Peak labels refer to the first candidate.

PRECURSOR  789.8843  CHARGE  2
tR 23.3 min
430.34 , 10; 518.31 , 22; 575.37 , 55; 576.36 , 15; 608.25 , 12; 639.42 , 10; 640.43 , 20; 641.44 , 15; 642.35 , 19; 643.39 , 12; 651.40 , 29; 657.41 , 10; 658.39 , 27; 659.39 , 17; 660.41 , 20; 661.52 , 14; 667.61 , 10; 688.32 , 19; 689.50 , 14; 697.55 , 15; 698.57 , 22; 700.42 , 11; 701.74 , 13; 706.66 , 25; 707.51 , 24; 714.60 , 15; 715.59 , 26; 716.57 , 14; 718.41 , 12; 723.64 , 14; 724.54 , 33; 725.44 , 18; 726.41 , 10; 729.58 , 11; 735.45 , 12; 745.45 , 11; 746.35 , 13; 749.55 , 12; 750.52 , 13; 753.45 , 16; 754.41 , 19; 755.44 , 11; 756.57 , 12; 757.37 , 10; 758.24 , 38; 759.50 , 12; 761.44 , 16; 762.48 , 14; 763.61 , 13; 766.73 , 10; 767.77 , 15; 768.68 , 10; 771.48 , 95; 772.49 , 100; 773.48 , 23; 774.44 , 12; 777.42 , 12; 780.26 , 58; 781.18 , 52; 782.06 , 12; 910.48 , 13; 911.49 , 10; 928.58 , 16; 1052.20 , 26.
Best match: unassigned

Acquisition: Organism: Homo sapiens. Proteins were digested with chymotrypsin. For these measurements the instrument was Orbitrap Fusion Lumos and fragmentation was done by CID. Fragments were measured at unit resolution, so match them within 0.5 m/z.